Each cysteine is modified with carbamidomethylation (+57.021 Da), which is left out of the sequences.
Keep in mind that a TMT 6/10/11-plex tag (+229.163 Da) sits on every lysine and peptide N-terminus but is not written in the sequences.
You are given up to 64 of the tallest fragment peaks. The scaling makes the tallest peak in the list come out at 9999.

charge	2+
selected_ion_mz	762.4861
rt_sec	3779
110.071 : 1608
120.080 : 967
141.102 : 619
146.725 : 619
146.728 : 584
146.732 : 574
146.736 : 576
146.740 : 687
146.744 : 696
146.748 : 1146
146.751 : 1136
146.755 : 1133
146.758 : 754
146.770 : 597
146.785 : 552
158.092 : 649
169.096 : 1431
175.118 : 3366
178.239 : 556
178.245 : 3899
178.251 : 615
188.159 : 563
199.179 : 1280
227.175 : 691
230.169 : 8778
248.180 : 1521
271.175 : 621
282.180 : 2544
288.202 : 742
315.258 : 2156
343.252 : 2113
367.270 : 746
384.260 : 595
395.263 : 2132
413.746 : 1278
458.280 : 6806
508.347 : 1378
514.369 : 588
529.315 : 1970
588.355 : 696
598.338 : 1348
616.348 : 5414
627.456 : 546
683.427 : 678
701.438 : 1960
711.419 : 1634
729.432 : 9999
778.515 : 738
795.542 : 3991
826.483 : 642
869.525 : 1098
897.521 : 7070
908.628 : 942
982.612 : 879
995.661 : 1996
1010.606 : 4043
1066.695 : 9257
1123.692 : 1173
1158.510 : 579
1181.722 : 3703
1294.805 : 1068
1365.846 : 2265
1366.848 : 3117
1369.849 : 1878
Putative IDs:
1. LN(+0.98)ASLPALLLIR: 0.99
PTMs: deamidation on N2
Elemental formula: C68[13C]4H127N16[15N]O18
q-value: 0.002
Species: Mus musculus
Fragment assignments:
141.102,int(PA-CO)
158.092,y(1)-NH3
169.096,int(PA)
175.118,y(1)
199.179,int(LL-CO)
227.175,int(LL)
230.169,whole tag
271.175,y(2)-NH3
282.180,int(LPA)
288.202,y(2)
315.258,a(1)
343.252,b(1)
384.260,y(3)-NH3
395.263,int(LPAL)
458.280,b(2)
508.347,int(PALLL)
514.369,y(4)
529.315,b(3)
588.355,a(4)
598.338,b(4)-H2O
616.348,b(4)
627.456,y(5)
701.438,a(5)
711.419,b(5)-H2O
729.432,b(5)
778.515,y(7)-NH3
795.542,y(7)
826.483,b(6)
869.525,a(7)
897.521,b(7)
908.628,y(8)
982.612,a(8)
995.661,y(9)
1010.606,b(8)
1066.695,y(10)
1123.692,b(9)
1181.722,y(11)

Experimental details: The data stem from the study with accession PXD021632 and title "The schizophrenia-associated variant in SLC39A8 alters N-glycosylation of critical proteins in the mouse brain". This one is from Mus musculus. Sample details: material: cerebral cortex; time: adult; extract: N-glycopeptides (HILIC and multi-lectin enrichment, PNGase F deglycosylated); fraction: 15. The protein sample was treated with trypsin for digestion. Instrument used: Orbitrap Fusion Lumos. Fragmentation used: HCD.